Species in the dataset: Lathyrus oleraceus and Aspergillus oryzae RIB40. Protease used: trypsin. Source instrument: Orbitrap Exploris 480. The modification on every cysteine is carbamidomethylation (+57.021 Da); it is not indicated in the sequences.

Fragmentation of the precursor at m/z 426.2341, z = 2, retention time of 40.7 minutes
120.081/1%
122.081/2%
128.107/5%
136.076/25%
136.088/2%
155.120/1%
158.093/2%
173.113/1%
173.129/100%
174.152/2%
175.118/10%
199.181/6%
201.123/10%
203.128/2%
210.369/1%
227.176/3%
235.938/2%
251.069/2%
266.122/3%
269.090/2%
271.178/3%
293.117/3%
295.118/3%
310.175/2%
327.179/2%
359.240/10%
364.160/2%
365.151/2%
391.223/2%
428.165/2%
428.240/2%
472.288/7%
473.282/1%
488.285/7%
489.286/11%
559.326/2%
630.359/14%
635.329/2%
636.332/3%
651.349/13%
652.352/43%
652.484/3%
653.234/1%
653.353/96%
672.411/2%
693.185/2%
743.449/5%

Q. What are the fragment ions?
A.
- 175.118: y1 +R
- 359.240: y3 +AL
- 488.285: y4 +E
- 651.349: y5 +Y
- 201.123: b2 +SI
- 158.093: y1-17
- 271.178: y2-17
- 173.129: a2
- 136.076: imm Y

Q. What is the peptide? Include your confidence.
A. {"SIYEALR": "fairly high, 90%"}

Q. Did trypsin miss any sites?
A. Missed cleavages: none.

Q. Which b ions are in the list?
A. b2.

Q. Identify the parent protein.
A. DNA, SC103 (AO090103000073, Q2TYX2, Aspergillus oryzae), residues 353 to 359.